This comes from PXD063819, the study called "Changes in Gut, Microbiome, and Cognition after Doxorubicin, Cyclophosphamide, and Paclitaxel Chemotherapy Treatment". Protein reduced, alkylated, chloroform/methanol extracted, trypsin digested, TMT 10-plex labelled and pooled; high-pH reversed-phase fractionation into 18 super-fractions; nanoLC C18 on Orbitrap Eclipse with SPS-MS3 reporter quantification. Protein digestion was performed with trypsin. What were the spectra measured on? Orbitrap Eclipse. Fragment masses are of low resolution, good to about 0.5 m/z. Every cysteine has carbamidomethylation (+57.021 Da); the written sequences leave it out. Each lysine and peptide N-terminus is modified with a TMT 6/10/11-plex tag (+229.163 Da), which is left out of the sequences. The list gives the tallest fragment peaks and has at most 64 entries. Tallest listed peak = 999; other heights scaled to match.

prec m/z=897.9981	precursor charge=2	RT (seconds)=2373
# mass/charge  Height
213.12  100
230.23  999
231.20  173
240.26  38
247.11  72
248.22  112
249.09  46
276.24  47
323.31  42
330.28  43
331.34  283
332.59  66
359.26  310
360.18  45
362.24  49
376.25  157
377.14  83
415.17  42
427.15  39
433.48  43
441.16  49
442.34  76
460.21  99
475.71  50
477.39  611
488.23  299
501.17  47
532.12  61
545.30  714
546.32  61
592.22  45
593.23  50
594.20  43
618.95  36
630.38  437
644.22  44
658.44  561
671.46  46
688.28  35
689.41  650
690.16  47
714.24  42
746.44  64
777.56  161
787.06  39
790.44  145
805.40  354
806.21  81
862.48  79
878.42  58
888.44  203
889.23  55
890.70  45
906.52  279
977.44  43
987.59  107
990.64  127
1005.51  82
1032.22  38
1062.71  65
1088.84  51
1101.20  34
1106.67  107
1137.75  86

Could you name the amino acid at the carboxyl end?
Lysine (K)

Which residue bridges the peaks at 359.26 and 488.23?
It works out to 128.97, which fits glutamate (E) (residue mass 129.04).

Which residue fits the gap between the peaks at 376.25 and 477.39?
A gap of 101.14 fits threonine (T), residue mass 101.05.

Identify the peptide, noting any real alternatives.
EEGIFTVTPDTK
Match confidence: 99%

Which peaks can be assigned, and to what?
331.34 a1, 359.26 b1, 360.18 b1+i, 376.25 y1, 460.21 a2, 477.39 y2, 488.23 b2, 545.30 b3, 546.32 b3+i, 630.38 a4, 658.44 b4, 671.46 y4-H2O, 689.41 y4, 777.56 a5, 790.44 y5, 805.40 b5, 806.21 b5+i, 888.44 b6-H2O, 906.52 b6, 987.59 b7-H2O, 990.64 y7, 1005.51 b7, 1106.67 b8, 1137.75 y8

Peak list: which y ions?
y1, y2, y4, y5, y7 and y8.